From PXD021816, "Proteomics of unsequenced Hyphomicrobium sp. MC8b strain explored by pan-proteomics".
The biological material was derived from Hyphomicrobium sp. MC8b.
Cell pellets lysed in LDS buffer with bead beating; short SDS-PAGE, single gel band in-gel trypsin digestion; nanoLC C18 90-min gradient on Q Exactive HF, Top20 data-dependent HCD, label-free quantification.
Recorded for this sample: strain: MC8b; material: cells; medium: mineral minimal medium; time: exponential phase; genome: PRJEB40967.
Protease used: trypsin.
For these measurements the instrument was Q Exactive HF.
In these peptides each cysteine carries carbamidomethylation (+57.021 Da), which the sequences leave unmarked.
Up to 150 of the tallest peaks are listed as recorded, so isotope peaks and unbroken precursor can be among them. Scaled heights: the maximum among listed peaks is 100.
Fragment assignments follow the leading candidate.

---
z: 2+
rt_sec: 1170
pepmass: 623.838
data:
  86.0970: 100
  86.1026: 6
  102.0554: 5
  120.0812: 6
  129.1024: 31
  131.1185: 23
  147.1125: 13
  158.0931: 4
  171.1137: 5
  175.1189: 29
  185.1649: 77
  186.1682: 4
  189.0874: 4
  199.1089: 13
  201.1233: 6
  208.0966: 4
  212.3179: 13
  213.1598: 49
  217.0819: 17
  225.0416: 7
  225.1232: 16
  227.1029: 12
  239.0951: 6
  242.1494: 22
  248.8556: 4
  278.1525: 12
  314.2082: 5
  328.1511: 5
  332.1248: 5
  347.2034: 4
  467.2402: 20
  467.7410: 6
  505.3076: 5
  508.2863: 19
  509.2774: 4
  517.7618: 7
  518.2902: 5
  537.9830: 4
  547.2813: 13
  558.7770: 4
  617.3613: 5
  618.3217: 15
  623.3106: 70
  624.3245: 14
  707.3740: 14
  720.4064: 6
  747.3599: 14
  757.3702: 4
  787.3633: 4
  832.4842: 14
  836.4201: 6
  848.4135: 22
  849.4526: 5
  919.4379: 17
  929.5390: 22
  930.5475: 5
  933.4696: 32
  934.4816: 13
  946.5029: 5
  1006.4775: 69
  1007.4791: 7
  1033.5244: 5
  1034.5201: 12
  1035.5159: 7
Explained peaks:
86.10	L/I immonium
102.06	E immonium
129.10	y1-H2O+
147.11	y1+
171.11	internal TP-CO
185.16	a2+
186.17	a2+ iso1
199.11	internal TP
201.12	internal VT
213.16	b2+
227.10	internal PE
278.15	y2+
314.21	b3+
328.15	internal TPE
332.12	internal AEM
467.24	y8++
467.74	y8++ iso1
517.76	y9++
558.78	y10-NH3++
707.37	y6+
836.42	y7+
933.47	y8+
1034.52	y9+
1035.52	y9+ iso1
Best hit: IVTPETKAEMK
P(correct): 99%
Other possibilities: none found
Mods: none
Calculated monoisotopic mass: 1245.6639 Da
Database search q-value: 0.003
Observed mass: 1245.661 Da
Order not fixed by the main ion series: I1-V2, T6-E9